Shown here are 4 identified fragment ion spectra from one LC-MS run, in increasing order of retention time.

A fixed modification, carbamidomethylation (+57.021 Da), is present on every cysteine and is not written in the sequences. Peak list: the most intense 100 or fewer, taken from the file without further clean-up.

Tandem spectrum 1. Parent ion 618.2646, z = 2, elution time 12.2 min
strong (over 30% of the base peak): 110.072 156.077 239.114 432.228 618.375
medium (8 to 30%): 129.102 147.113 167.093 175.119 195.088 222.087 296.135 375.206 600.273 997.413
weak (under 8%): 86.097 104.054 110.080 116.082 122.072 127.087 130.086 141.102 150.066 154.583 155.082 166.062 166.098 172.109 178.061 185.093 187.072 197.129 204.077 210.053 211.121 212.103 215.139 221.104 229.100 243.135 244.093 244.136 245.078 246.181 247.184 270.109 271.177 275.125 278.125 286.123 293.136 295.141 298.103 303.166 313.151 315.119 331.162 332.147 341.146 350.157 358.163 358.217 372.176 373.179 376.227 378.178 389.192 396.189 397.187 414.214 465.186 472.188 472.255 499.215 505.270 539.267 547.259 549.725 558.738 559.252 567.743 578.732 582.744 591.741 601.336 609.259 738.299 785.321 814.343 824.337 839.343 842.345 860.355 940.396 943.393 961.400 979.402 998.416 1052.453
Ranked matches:
1) THGTTSWDGHH 99%
Formula: C52H70N18O18
Precursor mass error: +2.5 ppm
Interpreted peaks:
H immonium 110.072
y1 156.077
HG-CO internal 167.093
HG internal 195.088
a2 211.121
b2-H2O 221.104
b2 239.114
y2-H2O 275.125
b3-H2O 278.125
y2 293.136
b3 296.135
y3-H2O 332.147
y3 350.157
b4 397.187
y4 465.186
y9(2+) 499.215
y10-H2O(2+) 558.738
y10(2+) 567.743
p-H2O(2+) 609.259
y6 738.299
y7 839.343
y8 940.396
b9 943.393
y9-H2O 979.402
y9 997.413
y9 M+1 998.416

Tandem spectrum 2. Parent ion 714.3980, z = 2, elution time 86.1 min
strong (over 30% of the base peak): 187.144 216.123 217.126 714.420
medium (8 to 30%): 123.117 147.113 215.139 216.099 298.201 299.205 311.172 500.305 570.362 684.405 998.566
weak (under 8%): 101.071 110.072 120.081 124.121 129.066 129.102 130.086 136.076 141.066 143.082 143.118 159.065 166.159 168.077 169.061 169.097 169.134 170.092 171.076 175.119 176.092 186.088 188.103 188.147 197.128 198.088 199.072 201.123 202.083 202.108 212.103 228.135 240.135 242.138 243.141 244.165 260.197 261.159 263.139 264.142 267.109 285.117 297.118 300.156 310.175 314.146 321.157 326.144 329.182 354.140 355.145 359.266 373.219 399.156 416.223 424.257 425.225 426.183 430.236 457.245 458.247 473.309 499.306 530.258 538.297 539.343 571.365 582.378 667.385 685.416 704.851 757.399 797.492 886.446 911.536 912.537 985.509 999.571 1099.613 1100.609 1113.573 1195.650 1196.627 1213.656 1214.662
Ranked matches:
1) TLNTSNINPNVIK 99%
Formula: C61H106N18O21
Precursor mass error: +2.4 ppm
Interpreted peaks:
y1-H2O 129.102
y1-NH3 130.086
y1 147.113
a2 187.144
a2 M+1 188.147
b2-H2O 197.128
b2 215.139
y2 260.197
b3-H2O 311.172
NPN internal 326.144
b3 329.182
y3 359.266
PNVI internal 424.257
y4 473.309
y5 570.362
y5 M+1 571.365
y6-NH3 667.385
y6 684.405
y7 797.492
y8 911.536
y8 M+1 912.537
y9 998.566
y9 M+1 999.571
y10 1099.613
y10 M+1 1100.609
y11-H2O 1195.650
y11-NH3 1196.627
y11 1213.656
y11 M+1 1214.662

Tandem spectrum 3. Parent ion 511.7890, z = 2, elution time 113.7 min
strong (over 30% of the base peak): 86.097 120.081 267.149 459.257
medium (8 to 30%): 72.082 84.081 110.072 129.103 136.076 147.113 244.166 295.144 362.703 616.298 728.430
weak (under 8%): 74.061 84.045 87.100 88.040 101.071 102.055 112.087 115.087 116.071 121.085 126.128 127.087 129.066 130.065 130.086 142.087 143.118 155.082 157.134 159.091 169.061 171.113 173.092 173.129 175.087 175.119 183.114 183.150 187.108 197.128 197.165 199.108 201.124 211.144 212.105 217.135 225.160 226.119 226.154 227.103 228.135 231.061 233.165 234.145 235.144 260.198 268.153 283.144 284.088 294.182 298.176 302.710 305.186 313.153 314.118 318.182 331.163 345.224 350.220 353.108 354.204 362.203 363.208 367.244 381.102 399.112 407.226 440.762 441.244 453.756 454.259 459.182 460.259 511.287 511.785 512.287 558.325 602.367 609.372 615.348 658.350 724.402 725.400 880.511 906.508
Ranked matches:
1) FFLGVPGASK 99%
Formula: C50H75N11O12
Precursor mass error: +3.7 ppm
Interpreted peaks:
V immonium 72.082
K-NH3 immonium 84.081
L/I immonium 86.097
L/I immonium M+1 87.100
GA-CO internal 101.071
F immonium 120.081
F immonium M+1 121.085
PG-CO internal 127.087
GA internal 129.066
y1-H2O 129.103
y1-NH3 130.086
LG-CO internal 143.118
y1 147.113
PG internal 155.082
LG internal 171.113
VP internal 197.128
PGA internal 226.119
y2 234.145
a2 267.149
a2 M+1 268.153
b2 295.144
y3 305.186
PGAS internal 313.153
FLG internal 318.182
y4 362.203
y5-H2O 441.244
y5 459.257
y5 M+1 460.259
p(2+) 511.785
p(2+) M+1 512.287
y6 558.325
y7 615.348
y8 728.430

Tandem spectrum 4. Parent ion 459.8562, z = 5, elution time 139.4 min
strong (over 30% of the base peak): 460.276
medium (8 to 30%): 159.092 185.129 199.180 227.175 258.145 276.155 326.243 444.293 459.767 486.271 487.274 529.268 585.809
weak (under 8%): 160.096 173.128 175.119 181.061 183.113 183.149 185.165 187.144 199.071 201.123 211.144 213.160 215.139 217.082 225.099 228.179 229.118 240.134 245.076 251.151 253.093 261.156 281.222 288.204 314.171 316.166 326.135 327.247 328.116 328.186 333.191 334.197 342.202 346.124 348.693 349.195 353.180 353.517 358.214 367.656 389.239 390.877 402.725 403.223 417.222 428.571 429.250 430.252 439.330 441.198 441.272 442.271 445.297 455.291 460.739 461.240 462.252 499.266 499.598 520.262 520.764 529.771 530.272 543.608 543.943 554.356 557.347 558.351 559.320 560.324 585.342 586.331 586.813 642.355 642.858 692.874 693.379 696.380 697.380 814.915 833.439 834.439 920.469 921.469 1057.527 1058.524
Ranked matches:
1) ILVLDLDETLIHSHHDGVLR 99%
Formula: C102H167N29O31
Precursor mass error: +2.8 ppm
Interpreted peaks:
y1 175.119
LV-CO internal 185.165
TL-CO internal 187.144
a2 199.180
LD-CO internal 201.123
LV internal 213.160
TL internal 215.139
DE-CO internal 217.082
HS internal 225.099
b2 227.175
b2 M+1 228.179
LD internal 229.118
DE internal 245.076
IH internal 251.151
HD internal 253.093
y2 288.204
b3 326.243
b3 M+1 327.247
DET-H2O internal 328.116
VLD internal 328.186
LDL internal 342.202
DET internal 346.124
y6(2+) 348.693
y6(2+) M+1 349.195
y9(3+) 353.180
y9(3+) M+1 353.517
y10(3+) 390.877
y7(2+) 417.222
y11(3+) 428.571
b4 439.330
LVLD internal 441.272
LVLD internal M+1 442.271
y4 444.293
y4 M+1 445.297
y12(3+) 462.252
y9-H2O(2+) 520.262
y9-H2O(2+) M+1 520.764
y9(2+) 529.268
y9(2+) M+1 529.771
y9(2+) M+2 530.272
y14(3+) 543.608
y14(3+) M+1 543.943
b5 554.356
y5 559.320
y5 M+1 560.324
y10(2+) 585.809
y11(2+) 642.355
y11(2+) M+1 642.858
y12(2+) 692.874
y12(2+) M+1 693.379
y6 696.380
y6 M+1 697.380
y14(2+) 814.915
y7 833.439
y7 M+1 834.439
y8 920.469
y8 M+1 921.469
y9 1057.527
y9 M+1 1058.524

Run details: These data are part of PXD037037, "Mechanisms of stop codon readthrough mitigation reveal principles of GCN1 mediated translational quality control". Species in the dataset: Caenorhabditis elegans and Homo sapiens. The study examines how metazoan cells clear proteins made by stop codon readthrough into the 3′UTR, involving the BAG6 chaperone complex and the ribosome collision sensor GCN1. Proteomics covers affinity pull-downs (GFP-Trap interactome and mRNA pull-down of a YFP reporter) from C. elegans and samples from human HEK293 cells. Digestion was done with trypsin. MS/MS on Q Exactive HF, fragmentation by HCD.